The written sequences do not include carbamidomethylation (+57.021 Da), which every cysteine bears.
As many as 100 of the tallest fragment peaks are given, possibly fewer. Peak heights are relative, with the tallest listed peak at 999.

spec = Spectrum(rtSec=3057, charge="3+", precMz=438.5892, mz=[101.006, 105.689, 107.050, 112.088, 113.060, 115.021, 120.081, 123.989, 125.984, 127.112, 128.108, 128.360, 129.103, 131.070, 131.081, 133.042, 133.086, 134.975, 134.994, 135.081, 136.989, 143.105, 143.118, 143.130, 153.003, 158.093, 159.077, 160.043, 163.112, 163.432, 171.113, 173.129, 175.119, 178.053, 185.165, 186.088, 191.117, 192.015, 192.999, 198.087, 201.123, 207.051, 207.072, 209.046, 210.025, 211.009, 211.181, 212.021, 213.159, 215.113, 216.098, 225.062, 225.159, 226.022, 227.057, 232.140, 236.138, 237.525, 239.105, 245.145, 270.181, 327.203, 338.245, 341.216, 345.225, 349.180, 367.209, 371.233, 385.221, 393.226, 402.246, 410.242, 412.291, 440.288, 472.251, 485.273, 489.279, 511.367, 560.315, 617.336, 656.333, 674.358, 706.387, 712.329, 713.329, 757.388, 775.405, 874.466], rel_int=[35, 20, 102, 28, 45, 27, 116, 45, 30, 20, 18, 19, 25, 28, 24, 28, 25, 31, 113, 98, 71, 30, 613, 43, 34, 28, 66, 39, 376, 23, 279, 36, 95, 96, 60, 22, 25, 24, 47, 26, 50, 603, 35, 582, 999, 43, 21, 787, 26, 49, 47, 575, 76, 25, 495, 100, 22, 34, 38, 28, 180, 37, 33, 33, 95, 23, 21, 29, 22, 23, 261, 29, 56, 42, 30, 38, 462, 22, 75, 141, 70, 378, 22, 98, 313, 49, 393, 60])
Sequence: GLVGLVTGGASGLGR 0.99
Mass error: -0.4 ppm
Matched intensity: 35%
Bonds covered: 13 of 14
Fragment annotation: 112.088 imm(R-NH3) | 143.118 a2 | 158.093 y1-NH3 | 171.113 b2 | 175.119 y1 | 186.088 GGA internal | 198.087 TGG-H2O internal | 215.113 y2-NH3 | 216.098 TGG internal | 232.140 y2 | 236.138 y5-H2O²⁺ | 245.145 y5²⁺ | 270.181 b3 | 327.203 b4 | 345.225 y3 | 385.221 y4-NH3 | 402.246 y4 | 412.291 a5 | 440.288 b5 | 472.251 y5-NH3 | 485.273 y11-H2O²⁺ | 489.279 y5 | 560.315 y6 | 617.336 y7 | 674.358 y8 | 757.388 y9-H2O | 775.405 y9 | 874.466 y10

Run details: Digestion: trypsin. Instrument used: Q Exactive. Fragmentation used: HCD.